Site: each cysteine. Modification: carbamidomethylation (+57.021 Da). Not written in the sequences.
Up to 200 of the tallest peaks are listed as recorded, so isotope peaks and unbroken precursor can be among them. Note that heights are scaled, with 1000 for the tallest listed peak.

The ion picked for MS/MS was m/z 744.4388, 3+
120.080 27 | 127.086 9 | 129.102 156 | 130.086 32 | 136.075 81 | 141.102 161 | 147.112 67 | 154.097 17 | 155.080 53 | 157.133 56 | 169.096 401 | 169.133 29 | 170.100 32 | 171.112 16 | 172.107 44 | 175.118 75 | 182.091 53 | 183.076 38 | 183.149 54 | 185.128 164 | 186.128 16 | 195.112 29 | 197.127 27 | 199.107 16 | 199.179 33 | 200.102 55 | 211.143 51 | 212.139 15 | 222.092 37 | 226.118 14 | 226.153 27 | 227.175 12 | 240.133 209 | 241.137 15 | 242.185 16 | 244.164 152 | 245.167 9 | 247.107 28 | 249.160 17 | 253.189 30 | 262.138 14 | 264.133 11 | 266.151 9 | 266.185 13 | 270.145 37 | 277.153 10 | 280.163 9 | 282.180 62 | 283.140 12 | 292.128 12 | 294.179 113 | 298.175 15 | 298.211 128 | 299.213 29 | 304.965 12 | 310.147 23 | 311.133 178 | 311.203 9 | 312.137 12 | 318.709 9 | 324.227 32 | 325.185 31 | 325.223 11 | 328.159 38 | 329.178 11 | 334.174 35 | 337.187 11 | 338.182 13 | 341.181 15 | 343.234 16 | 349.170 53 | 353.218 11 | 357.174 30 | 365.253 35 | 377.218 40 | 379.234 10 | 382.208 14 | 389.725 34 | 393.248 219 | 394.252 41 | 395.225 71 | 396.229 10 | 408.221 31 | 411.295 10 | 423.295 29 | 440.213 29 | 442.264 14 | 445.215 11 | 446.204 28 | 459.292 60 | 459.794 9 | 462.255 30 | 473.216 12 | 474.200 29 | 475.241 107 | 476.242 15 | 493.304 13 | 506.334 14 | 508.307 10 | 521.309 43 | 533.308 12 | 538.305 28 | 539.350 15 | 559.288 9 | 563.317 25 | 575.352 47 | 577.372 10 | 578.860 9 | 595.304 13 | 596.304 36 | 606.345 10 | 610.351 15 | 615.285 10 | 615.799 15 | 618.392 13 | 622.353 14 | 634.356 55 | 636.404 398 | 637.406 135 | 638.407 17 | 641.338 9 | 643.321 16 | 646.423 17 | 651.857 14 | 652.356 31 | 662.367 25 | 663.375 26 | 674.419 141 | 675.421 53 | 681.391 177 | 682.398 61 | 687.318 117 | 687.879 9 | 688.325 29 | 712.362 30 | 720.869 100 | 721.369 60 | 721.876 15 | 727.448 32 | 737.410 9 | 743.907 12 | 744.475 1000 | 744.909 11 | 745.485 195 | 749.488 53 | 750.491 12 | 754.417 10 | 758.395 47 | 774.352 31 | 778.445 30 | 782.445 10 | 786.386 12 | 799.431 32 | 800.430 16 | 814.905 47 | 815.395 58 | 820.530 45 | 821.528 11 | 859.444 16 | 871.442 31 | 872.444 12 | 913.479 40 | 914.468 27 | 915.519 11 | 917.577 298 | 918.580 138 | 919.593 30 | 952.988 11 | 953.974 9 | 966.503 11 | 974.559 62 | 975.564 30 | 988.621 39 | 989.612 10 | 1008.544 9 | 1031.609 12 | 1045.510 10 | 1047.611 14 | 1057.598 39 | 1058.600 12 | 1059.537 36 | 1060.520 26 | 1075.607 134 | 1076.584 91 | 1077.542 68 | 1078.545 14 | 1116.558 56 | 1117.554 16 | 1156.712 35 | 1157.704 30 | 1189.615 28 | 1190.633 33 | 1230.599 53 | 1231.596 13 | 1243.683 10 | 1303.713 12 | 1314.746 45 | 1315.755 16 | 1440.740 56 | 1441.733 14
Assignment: LKAEPAAPPVTPAAPALPPVVPK
Confidence: near certain, 98%
Other contenders: none
Theoretical neutral mass: 2230.3089 Da
Explained intensity: 38%
Backbone bonds with an ion: 16 of 22
Protein match: Protein PRRC2A (Prrc2a, Q7TSC1)
Position in protein: 502-524
Taxon: Mus musculus
Observed mass: 2230.295 Da
Order taken from the database: L1-K2, A3-E4, P5-A6, P9-V10, P12-A13, P19-V20
Matched peaks: y1 (147.112); y2 (244.164); y3 (343.234); y5 (539.350); y6 (636.404); y6++ (318.709); y7 (749.488); y8 (820.530); y9 (917.577); y9++ (459.292); y10 (988.621); y12 (1156.712); y12++ (578.860); y15++ (727.448); b2 (242.185); b4 (442.264); b6 (610.351); b7 (681.391); b8 (778.445); b8++ (389.725); b10 (974.559); b11 (1075.607); b11++ (538.305); b13 (1243.683); b13++ (622.353); b14 (1314.746); y1-H2O (129.102); y1-NH3 (130.086); y2-H2O (226.153); y3-H2O (325.223); b5-H2O (521.309); b7-H2O (663.375); b11-H2O (1057.598); a11 (1047.611); internal PAA (240.133); internal TPA (270.145); internal PVT-H2O (280.163); internal PAL (282.180); internal PPV (294.179); internal PVT (298.175); internal KAE (329.178); internal PAAP (337.187); internal TPAA (341.181); internal APAL (353.218); internal PALP (379.234); internal PPVV (393.248); internal PPVT (395.225); internal PAAPA (408.221); internal PAAPPV (533.308); internal PPVTPA (563.317); internal PALPPV (575.352); internal PAA 13C (241.137); y2 13C (245.167); internal PPVV 13C (394.252); internal PPVT 13C (396.229); y9++ 13C (459.794); y6 13C (637.406); y6 13C2 (638.407); b7 13C (682.398); y7 13C (750.491); y8 13C (821.528); y9 13C (918.580); b10 13C (975.564); b11-H2O 13C (1058.600); b14 13C (1315.755)
Further peaks fit a co-eluting peptide: QAQYLGMPINGPFKPDHYR, 3+, precursor 744.70. Ions: y1 (175.118); b2 (200.102); b3 (328.159); y2 (338.182); y3 (475.241); y5 (687.318); y8 (1059.537); y9 (1116.558); y10 (1230.599); y12 (1440.740)

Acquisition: Organism: Mus musculus. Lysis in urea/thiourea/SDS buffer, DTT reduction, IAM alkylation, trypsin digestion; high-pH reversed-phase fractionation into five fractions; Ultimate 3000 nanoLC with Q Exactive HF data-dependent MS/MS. Sample conditions: material: male germ cells; fraction: fraction 5. The proteins had been digested by trypsin. Spectra from Q Exactive HF, fragmentation method HCD.